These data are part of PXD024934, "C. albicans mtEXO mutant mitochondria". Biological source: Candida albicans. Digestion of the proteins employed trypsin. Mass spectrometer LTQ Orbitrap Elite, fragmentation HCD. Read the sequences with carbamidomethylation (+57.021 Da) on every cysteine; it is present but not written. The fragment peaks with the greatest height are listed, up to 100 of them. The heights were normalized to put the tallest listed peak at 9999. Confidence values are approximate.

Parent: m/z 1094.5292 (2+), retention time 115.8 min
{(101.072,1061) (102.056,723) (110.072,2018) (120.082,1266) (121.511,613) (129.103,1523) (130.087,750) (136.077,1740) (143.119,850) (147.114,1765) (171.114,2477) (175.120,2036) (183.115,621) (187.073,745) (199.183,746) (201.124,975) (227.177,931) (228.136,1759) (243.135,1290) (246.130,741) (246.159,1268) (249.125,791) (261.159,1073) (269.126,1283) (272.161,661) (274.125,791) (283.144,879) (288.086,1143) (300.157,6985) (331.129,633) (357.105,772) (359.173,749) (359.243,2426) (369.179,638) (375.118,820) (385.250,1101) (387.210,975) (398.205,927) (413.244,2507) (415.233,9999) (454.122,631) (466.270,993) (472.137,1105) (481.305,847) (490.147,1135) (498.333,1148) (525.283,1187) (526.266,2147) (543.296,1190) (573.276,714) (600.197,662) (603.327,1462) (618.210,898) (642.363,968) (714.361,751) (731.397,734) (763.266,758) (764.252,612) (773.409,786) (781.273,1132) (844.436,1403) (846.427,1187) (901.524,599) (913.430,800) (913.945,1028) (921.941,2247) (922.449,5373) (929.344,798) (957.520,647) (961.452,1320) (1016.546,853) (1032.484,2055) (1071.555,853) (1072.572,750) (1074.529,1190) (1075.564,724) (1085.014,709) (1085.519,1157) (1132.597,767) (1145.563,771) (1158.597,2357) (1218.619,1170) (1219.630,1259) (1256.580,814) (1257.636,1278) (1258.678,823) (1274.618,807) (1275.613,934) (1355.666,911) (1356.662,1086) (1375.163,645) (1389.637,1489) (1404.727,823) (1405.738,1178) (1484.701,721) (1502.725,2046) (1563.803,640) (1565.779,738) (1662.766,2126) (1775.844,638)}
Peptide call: IGELLCLDELADDQHGYVK 90%
Monoisotopic mass: 2187.0518 Da | Mass error: -3.6 ppm | Explained intensity: 36% | Bonds covered: 15 of 18 | Organism: Candida albicans | Order not fixed by the main ion series: I1-G2, G16-V18
Fragment assignments: 300.157 b3, 413.244 b4, 171.114 b2, 1662.766 y14, 1032.484 y9, 1502.725 y13, 110.072 H immonium, 147.114 y1, 136.077 Y immonium, 129.103 y1-H2O, 1389.637 y12, 603.327 y5, 961.452 y8, 846.427 y7, 1085.519 precursor-H2O(2+), 385.250 a4, 101.072 Q immonium, 466.270 y4, 387.210 internal LLC, 1275.613 y11 M+1, 143.119 a2, 1256.580 y11-H2O, 1274.618 y11, 1145.563 y10, 714.361 y6-NH3, 130.087 y1-NH3, 731.397 y6, 102.056 E immonium, 1484.701 y13-H2O, 573.276 y10(2+), 272.161 a3, 1775.844 y15